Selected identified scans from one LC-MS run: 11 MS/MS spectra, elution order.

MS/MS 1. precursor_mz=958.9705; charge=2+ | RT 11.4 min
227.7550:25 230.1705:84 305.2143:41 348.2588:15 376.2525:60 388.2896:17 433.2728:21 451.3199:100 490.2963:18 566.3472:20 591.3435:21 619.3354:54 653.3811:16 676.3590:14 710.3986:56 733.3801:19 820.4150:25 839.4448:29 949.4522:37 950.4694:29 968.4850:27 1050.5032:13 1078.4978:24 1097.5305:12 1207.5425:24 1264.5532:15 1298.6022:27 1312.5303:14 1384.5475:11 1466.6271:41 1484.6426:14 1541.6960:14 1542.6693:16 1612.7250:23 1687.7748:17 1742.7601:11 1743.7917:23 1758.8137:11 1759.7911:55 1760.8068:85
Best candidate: (tmtpro)-AGGEGGSEEEGSDK(tmtpro), almost certain
Molecular formula: C65[13C]14H127N17[15N]4O33
Protein: Neurofilament medium polypeptide (NEFM, P07197)
Identified fragments:
227.7550 25 unknown
230.1705 84 unknown
305.2143 41 whole tag
348.2588 15 a1
376.2525 60 b1
388.2896 17 unknown
433.2728 21 b2
451.3199 100 y1
490.2963 18 b3
566.3472 20 y2
591.3435 21 a4
619.3354 54 b4
653.3811 16 y3
676.3590 14 b5
710.3986 56 y4
733.3801 19 b6
820.4150 25 b7
839.4448 29 y5
949.4522 37 b8
950.4694 29 prec-NH3++
968.4850 27 y6
1050.5032 13 a9
1078.4978 24 b9
1097.5305 12 y7
1207.5425 24 b10
1264.5532 15 b11
1298.6022 27 y10
1312.5303 14 unknown
1384.5475 11 unknown
1466.6271 41 b13
1484.6426 14 unknown
1541.6960 14 y13
1542.6693 16 unknown
1612.7250 23 unknown
1687.7748 17 unknown
1742.7601 11 unknown
1743.7917 23 unknown
1758.8137 11 unknown
1759.7911 55 unknown
1760.8068 85 unknown

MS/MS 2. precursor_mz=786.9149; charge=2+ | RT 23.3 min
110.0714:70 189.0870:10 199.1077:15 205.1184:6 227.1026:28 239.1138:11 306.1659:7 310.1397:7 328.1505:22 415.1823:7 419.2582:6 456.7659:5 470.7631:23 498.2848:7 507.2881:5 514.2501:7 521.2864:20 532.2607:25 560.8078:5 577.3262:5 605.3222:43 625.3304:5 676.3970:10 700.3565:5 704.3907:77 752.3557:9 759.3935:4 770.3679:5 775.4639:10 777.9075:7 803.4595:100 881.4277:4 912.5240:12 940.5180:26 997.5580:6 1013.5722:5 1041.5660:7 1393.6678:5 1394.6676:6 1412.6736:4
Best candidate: (tmtpro)-NGEVVHTPETSV, almost certain
Molecular formula: C61[13C]7H110N16[15N]2O24
Protein: Monocarboxylate transporter 4 (SLC16A3, O15427)
Identified fragments:
110.0714 70 Imm-H
189.0870 10 int(TS)
199.1077 15 int(TP)
205.1184 6 y2
227.1026 28 int(PE)
239.1138 11 int(HT)
306.1659 7 y3
310.1397 7 int(TPE-H2O)
328.1505 22 int(TPE)
415.1823 7 int(PETS)
419.2582 6 b1
456.7659 5 unknown
470.7631 23 b6++
498.2848 7 unknown
507.2881 5 unknown
514.2501 7 y5-H2O
521.2864 20 b7++
532.2607 25 y5
560.8078 5 b8-H2O++
577.3262 5 a3
605.3222 43 b3
625.3304 5 b9-H2O++
676.3970 10 a4
700.3565 5 unknown
704.3907 77 b4
752.3557 9 y7-H2O
759.3935 4 unknown
770.3679 5 y7
775.4639 10 a5
777.9075 7 prec-H2O++
803.4595 100 b5
881.4277 4 unknown
912.5240 12 a6
940.5180 26 b6
997.5580 6 unknown
1013.5722 5 a7
1041.5660 7 b7
1393.6678 5 unknown
1394.6676 6 unknown
1412.6736 4 unknown

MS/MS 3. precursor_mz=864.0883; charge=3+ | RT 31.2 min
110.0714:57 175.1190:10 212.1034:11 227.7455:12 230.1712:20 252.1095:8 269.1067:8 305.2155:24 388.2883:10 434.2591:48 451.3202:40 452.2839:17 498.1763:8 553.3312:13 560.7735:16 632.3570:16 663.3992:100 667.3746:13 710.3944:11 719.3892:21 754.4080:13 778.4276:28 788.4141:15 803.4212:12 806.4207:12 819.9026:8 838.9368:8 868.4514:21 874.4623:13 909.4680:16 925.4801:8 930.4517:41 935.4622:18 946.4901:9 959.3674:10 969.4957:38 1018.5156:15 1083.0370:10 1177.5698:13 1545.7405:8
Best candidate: (tmtpro)-FTNSNTPNSYNHMDPDK(tmtpro), almost certain
Molecular formula: C99[13C]14H170N26[15N]4O37S
Protein: Torsin-1A-interacting protein 1 (TOR1AIP1, Q5JTV8)
Identified fragments:
110.0714 57 Imm-H
175.1190 10 unknown
212.1034 11 int(PN)
227.7455 12 unknown
230.1712 20 unknown
252.1095 8 int(NH)
269.1067 8 int(HM)
305.2155 24 whole tag
388.2883 10 unknown
434.2591 48 unknown
451.3202 40 y1
452.2839 17 b1
498.1763 8 int(NHMD)
553.3312 13 b2
560.7735 16 unknown
632.3570 16 unknown
663.3992 100 y3
667.3746 13 b3
710.3944 11 unknown
719.3892 21 unknown
754.4080 13 b4
778.4276 28 y4
788.4141 15 unknown
803.4212 12 unknown
806.4207 12 unknown
819.9026 8 unknown
838.9368 8 unknown
868.4514 21 b5
874.4623 13 unknown
909.4680 16 y5
925.4801 8 unknown
930.4517 41 unknown
935.4622 18 unknown
946.4901 9 unknown
959.3674 10 unknown
969.4957 38 b6
1018.5156 15 unknown
1083.0370 10 unknown
1177.5698 13 unknown
1545.7405 8 unknown

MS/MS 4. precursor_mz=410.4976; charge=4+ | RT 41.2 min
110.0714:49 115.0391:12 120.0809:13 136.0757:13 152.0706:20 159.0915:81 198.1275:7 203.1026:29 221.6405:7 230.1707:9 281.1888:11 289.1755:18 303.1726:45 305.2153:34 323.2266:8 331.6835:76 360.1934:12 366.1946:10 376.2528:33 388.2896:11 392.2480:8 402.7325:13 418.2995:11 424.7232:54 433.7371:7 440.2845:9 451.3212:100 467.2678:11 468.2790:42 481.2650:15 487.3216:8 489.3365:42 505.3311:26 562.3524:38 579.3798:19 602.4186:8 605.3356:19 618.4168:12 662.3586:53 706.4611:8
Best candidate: (tmtpro)-YHGWIVQK(tmtpro), almost certain
Molecular formula: C66[13C]14H121N15[15N]4O17
Protein: Glycolipid transfer protein (GLTP, Q9NZD2)
Identified fragments:
110.0714 49 Imm-H
115.0391 12 unknown
120.0809 13 unknown
136.0757 13 Imm-Y
152.0706 20 unknown
159.0915 81 Imm-W
198.1275 7 unknown
203.1026 29 unknown
221.6405 7 unknown
230.1707 9 unknown
281.1888 11 unknown
289.1755 18 unknown
303.1726 45 b2++
305.2153 34 whole tag
323.2266 8 unknown
331.6835 76 b3++
360.1934 12 unknown
366.1946 10 unknown
376.2528 33 unknown
388.2896 11 unknown
392.2480 8 unknown
402.7325 13 unknown
418.2995 11 unknown
424.7232 54 b4++
433.7371 7 unknown
440.2845 9 a1
451.3212 100 y1
467.2678 11 unknown
468.2790 42 b1
481.2650 15 b5++
487.3216 8 unknown
489.3365 42 unknown
505.3311 26 unknown
562.3524 38 y2-NH3
579.3798 19 y2
602.4186 8 unknown
605.3356 19 b2
618.4168 12 unknown
662.3586 53 b3
706.4611 8 unknown

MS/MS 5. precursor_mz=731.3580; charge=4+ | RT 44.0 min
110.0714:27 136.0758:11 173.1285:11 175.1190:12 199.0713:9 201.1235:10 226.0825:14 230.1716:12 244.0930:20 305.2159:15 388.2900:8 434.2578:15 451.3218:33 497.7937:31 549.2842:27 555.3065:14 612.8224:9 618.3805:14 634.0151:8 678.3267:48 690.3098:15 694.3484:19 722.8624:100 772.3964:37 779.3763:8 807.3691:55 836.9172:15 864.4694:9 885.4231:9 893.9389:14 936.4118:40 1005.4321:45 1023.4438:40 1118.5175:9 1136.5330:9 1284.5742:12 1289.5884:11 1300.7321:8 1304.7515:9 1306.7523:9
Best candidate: (tmtpro)-EDEEESLNEVGYDDIGGC(cam)RK(tmtpro), almost certain
Molecular formula: C109[13C]14H194N28[15N]4O47S
Protein: Transitional endoplasmic reticulum ATPase (VCP, P55072)
Identified fragments:
110.0714 27 unknown
136.0758 11 Imm-Y
173.1285 11 int(SL-CO)
175.1190 12 unknown
199.0713 9 unknown
201.1235 10 int(SL)
226.0825 14 int(NE-H2O)
230.1716 12 unknown
244.0930 20 int(NE)
305.2159 15 whole tag
388.2900 8 unknown
434.2578 15 b1
451.3218 33 y1
497.7937 31 y6++
549.2842 27 b2
555.3065 14 y7++
612.8224 9 y8++
618.3805 14 unknown
634.0151 8 unknown
678.3267 48 b3
690.3098 15 unknown
694.3484 19 y9++
722.8624 100 y10++
772.3964 37 y11++
779.3763 8 a4
807.3691 55 b4
836.9172 15 y12++
864.4694 9 y5-NH3
885.4231 9 y13-NH3++
893.9389 14 y13++
936.4118 40 b5
1005.4321 45 b6-H2O
1023.4438 40 b6
1118.5175 9 b7-H2O
1136.5330 9 b7
1284.5742 12 unknown
1289.5884 11 unknown
1300.7321 8 unknown
1304.7515 9 unknown
1306.7523 9 unknown

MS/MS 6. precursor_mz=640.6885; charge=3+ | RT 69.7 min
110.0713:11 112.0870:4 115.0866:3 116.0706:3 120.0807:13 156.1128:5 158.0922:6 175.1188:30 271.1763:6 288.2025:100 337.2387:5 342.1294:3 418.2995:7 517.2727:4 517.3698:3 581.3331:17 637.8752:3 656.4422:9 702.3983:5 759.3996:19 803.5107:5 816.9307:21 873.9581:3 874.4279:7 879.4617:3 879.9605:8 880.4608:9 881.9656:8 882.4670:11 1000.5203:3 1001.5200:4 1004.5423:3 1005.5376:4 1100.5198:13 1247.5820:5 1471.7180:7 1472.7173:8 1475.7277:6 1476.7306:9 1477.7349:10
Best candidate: (tmtpro)-LVRFPEDLENDIR, almost certain
Molecular formula: C79[13C]7H139N21[15N]2O26
Protein: Histone acetyltransferase type B catalytic subunit (HAT1, O14929)
Identified fragments:
110.0713 11 unknown
112.0870 4 Imm-R-NH3
115.0866 3 unknown
116.0706 3 unknown
120.0807 13 Imm-F
156.1128 5 unknown
158.0922 6 y1-NH3
175.1188 30 y1
271.1763 6 y2-NH3
288.2025 100 y2
337.2387 5 b3++
342.1294 3 int(PED)
418.2995 7 b1
517.2727 4 y4
517.3698 3 b2
581.3331 17 b7++
637.8752 3 b8++
656.4422 9 b3-NH3
702.3983 5 b9++
759.3996 19 y6
803.5107 5 b4-NH3
816.9307 21 b11++
873.9581 3 unknown
874.4279 7 y7
879.4617 3 unknown
879.9605 8 unknown
880.4608 9 unknown
881.9656 8 unknown
882.4670 11 unknown
1000.5203 3 unknown
1001.5200 4 unknown
1004.5423 3 unknown
1005.5376 4 unknown
1100.5198 13 y9
1247.5820 5 y10
1471.7180 7 unknown
1472.7173 8 unknown
1475.7277 6 unknown
1476.7306 9 unknown
1477.7349 10 unknown

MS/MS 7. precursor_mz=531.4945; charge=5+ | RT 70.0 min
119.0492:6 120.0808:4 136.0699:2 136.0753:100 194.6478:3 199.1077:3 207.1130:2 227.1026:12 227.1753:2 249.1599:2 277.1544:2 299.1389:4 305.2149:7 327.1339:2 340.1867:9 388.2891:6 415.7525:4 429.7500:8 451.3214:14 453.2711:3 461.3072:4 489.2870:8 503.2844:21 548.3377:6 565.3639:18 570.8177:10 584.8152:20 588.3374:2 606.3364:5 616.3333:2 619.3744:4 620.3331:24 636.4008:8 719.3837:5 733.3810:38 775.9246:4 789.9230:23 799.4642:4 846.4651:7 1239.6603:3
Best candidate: (tmtpro)-RHPYFYAPELLYYANK(tmtpro), almost certain
Molecular formula: C116[13C]14H187N25[15N]4O30
Protein: Albumin (ALB, P02769)
Identified fragments:
119.0492 6 unknown
120.0808 4 Imm-F
136.0699 2 unknown
136.0753 100 Imm-Y
194.6478 3 unknown
199.1077 3 int(PE-CO)
207.1130 2 unknown
227.1026 12 int(PE)
227.1753 2 int(LL)
249.1599 2 int(LY-CO)
277.1544 2 int(LY)
299.1389 4 int(YY-CO)
305.2149 7 whole tag
327.1339 2 int(YY)
340.1867 9 int(PEL)
388.2891 6 unknown
415.7525 4 unknown
429.7500 8 b4++
451.3214 14 y1
453.2711 3 int(PELL)
461.3072 4 unknown
489.2870 8 unknown
503.2844 21 b5++
548.3377 6 y2-NH3
565.3639 18 y2
570.8177 10 unknown
584.8152 20 b6++
588.3374 2 unknown
606.3364 5 unknown
616.3333 2 int(PELLY)
619.3744 4 y3-NH3
620.3331 24 b7++
636.4008 8 y3
719.3837 5 unknown
733.3810 38 b9++
775.9246 4 unknown
789.9230 23 b10++
799.4642 4 y4
846.4651 7 b11++
1239.6603 3 b7

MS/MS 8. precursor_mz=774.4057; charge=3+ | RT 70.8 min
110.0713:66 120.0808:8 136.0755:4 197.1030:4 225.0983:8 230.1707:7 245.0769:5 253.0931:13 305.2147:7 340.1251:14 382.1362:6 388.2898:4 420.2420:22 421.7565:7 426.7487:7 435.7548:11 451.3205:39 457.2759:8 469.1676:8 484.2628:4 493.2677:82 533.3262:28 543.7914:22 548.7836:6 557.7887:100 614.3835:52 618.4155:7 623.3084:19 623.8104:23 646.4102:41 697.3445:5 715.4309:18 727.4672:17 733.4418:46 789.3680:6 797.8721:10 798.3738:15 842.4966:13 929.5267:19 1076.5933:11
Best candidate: (tmtpro)-DLISHDEMFSDIYK(tmtpro), almost certain
Molecular formula: C92[13C]14H163N19[15N]4O32S
Protein: Translationally-controlled tumor protein (TPT1, P13693)
Identified fragments:
110.0713 66 Imm-H
120.0808 8 Imm-F
136.0755 4 Imm-Y
197.1030 4 int(SH-CO)
225.0983 8 int(SH)
230.1707 7 unknown
245.0769 5 int(DE)
253.0931 13 int(HD)
305.2147 7 whole tag
340.1251 14 int(SHD)
382.1362 6 int(HDE)
388.2898 4 unknown
420.2420 22 b1
421.7565 7 unknown
426.7487 7 b5-H2O++
435.7548 11 b5++
451.3205 39 y1
457.2759 8 unknown
469.1676 8 int(SHDE)
484.2628 4 b6-H2O++
493.2677 82 b6++
533.3262 28 b2
543.7914 22 unknown
548.7836 6 b7-H2O++
557.7887 100 b7++
614.3835 52 y2
618.4155 7 a3
623.3084 19 b8++
623.8104 23 b8++ 13C
646.4102 41 b3
697.3445 5 unknown
715.4309 18 b4-H2O
727.4672 17 y3
733.4418 46 b4
789.3680 6 unknown
797.8721 10 b11++
798.3738 15 b11++ 13C
842.4966 13 y4
929.5267 19 y5
1076.5933 11 y6

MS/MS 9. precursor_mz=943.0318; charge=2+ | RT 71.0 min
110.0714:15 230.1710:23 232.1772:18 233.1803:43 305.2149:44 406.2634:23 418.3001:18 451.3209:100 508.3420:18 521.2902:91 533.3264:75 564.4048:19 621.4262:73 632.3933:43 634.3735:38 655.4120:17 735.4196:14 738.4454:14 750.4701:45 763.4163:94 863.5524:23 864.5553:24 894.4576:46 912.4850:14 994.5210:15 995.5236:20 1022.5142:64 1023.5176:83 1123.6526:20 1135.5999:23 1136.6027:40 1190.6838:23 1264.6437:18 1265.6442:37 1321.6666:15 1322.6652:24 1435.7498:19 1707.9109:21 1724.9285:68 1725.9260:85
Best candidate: (tmtpro)-TDLEMQIEGLK(tmtpro), almost certain
Molecular formula: C70[13C]14H143N15[15N]4O26S
Identified fragments:
110.0714 15 unknown
230.1710 23 unknown
232.1772 18 unknown
233.1803 43 unknown
305.2149 44 whole tag
406.2634 23 b1
418.3001 18 unknown
451.3209 100 y1
508.3420 18 unknown
521.2902 91 b2
533.3264 75 unknown
564.4048 19 y2
621.4262 73 y3
632.3933 43 unknown
634.3735 38 b3
655.4120 17 unknown
735.4196 14 a4
738.4454 14 unknown
750.4701 45 y4
763.4163 94 b4
863.5524 23 y5
864.5553 24 y5 13C
894.4576 46 b5
912.4850 14 unknown
994.5210 15 a6
995.5236 20 unknown
1022.5142 64 b6
1023.5176 83 unknown
1123.6526 20 unknown
1135.5999 23 b7
1136.6027 40 unknown
1190.6838 23 unknown
1264.6437 18 b8
1265.6442 37 unknown
1321.6666 15 b9
1322.6652 24 unknown
1435.7498 19 unknown
1707.9109 21 unknown
1724.9285 68 unknown
1725.9260 85 unknown

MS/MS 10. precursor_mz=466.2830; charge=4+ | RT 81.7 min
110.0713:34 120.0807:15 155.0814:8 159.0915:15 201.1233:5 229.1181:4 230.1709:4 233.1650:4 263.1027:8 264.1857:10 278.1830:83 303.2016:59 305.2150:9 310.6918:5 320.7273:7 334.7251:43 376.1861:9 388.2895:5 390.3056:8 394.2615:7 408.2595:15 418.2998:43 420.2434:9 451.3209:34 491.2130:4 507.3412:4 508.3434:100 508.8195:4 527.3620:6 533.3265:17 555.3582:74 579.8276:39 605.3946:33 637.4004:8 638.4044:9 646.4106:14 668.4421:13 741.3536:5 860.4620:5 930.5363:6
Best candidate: (tmtpro)-IHLFDIDVPGK(tmtpro), almost certain
Molecular formula: C75[13C]14H142N16[15N]4O22
Protein: Omega-amidase NIT2 (NIT2, Q9NQR4)
Identified fragments:
110.0713 34 Imm-H
120.0807 15 Imm-F
155.0814 8 int(PG)
159.0915 15 unknown
201.1233 5 int(DI-CO)
229.1181 4 int(DI)
230.1709 4 unknown
233.1650 4 unknown
263.1027 8 int(FD)
264.1857 10 unknown
278.1830 83 b2++
303.2016 59 y3++
305.2150 9 whole tag
310.6918 5 unknown
320.7273 7 unknown
334.7251 43 b3++
376.1861 9 int(LFD)
388.2895 5 unknown
390.3056 8 a1
394.2615 7 unknown
408.2595 15 b4++
418.2998 43 b1
420.2434 9 unknown
451.3209 34 y1
491.2130 4 int(FDID)
507.3412 4 unknown
508.3434 100 y2
508.8195 4 unknown
527.3620 6 a2
533.3265 17 unknown
555.3582 74 b2
579.8276 39 b7++
605.3946 33 y3
637.4004 8 unknown
638.4044 9 unknown
646.4106 14 unknown
668.4421 13 b3
741.3536 5 unknown
860.4620 5 unknown
930.5363 6 b5

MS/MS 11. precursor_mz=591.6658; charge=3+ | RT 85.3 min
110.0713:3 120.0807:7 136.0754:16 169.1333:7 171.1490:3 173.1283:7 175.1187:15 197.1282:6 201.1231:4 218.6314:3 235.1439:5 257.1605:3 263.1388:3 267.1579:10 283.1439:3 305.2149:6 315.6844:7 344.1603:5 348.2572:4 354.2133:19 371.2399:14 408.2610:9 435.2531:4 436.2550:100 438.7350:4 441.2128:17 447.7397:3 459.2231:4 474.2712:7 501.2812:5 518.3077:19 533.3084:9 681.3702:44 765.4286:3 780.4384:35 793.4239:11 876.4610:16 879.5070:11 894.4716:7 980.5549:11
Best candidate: (tmtpro)-MPPYTVVYFPVR, almost certain
Molecular formula: C80[13C]7H130N16[15N]2O19S
Protein: Glutathione S-transferase P (GSTP1, P09211)
Identified fragments:
110.0713 3 unknown
120.0807 7 Imm-F
136.0754 16 Imm-Y
169.1333 7 int(PV-CO)
171.1490 3 unknown
173.1283 7 int(TV-CO)
175.1187 15 y1
197.1282 6 int(PV)
201.1231 4 int(TV)
218.6314 3 unknown
235.1439 5 int(VY-CO)
257.1605 3 y2-NH3
263.1388 3 int(VY)
267.1579 10 unknown
283.1439 3 unknown
305.2149 6 whole tag
315.6844 7 unknown
344.1603 5 unknown
348.2572 4 unknown
354.2133 19 y3-NH3
371.2399 14 y3
408.2610 9 a1
435.2531 4 unknown
436.2550 100 b1
438.7350 4 unknown
441.2128 17 unknown
447.7397 3 unknown
459.2231 4 int(PPYT)
474.2712 7 unknown
501.2812 5 y4-NH3
518.3077 19 y4
533.3084 9 b2
681.3702 44 y5
765.4286 3 a4
780.4384 35 y6
793.4239 11 b4
876.4610 16 b5-H2O
879.5070 11 y7
894.4716 7 b5
980.5549 11 y8

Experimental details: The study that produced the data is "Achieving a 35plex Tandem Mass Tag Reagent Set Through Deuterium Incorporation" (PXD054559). The sample is from Homo sapiens. Conditions of this sample: material: cells. Proteins were proteolysed with trypsin. Fragmentation: HCD.